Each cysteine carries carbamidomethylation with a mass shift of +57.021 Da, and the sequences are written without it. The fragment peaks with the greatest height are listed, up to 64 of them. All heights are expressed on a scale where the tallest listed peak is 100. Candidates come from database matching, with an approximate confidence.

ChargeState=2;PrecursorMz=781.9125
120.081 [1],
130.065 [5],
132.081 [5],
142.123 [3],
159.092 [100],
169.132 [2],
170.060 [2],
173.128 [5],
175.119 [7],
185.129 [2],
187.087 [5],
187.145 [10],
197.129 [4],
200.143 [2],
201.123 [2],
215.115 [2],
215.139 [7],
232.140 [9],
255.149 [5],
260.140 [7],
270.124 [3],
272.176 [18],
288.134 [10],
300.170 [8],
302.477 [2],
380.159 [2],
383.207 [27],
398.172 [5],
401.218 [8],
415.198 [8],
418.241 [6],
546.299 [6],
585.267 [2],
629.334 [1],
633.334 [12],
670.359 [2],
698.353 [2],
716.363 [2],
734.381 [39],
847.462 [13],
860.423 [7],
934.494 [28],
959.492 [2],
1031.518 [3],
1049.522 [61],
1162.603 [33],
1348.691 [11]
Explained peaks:
- y1, 175.119
- y2, 232.140
- y4, 418.241
- y5, 546.299
- y6, 633.334
- y7, 734.381
- y8, 847.462
- y9, 934.494
- y10, 1049.522
- y11, 1162.603
- y12, 1348.691
- b2, 215.139
- b3, 401.218
- b5, 629.334
- b6, 716.363
- y2-NH3, 215.115
- y10-H2O, 1031.518
- b2-H2O, 197.129
- b3-H2O, 383.207
- b6-H2O, 698.353
- a2, 187.145
- internal SI-CO, 173.128
- internal SI, 201.123
- internal TW-CO, 260.140
- internal TW-H2O, 270.124
- internal WL-CO, 272.176
- internal TW, 288.134
- internal WL, 300.170
- internal WLD, 415.198
- W immonium, 159.092
Suggested sequence: LTWLDSITSQSVGR - very high, 99%
Modifications: none; Formula: C68H111N19O23; Mass error: +0.3 ppm; Share of listed intensity explained: 89%; Backbone bonds with an ion: 11 of 13; Precursor neutral mass: 1561.810 Da

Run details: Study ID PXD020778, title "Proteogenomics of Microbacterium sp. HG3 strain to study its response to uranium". The specimen is from Microbacterium sp. The study examines the proteome of Microbacterium sp. HG3 exposed to 10 µM uranyl nitrate compared with unexposed control cultures. Samples were taken 30 min, 4 h and 24 h after exposure, and spectra were searched against a protein database derived from the strain's complete genome. Experimental condition: strain: HG3. The proteins had been digested by trypsin. Mass spectrometer used: Q Exactive HF.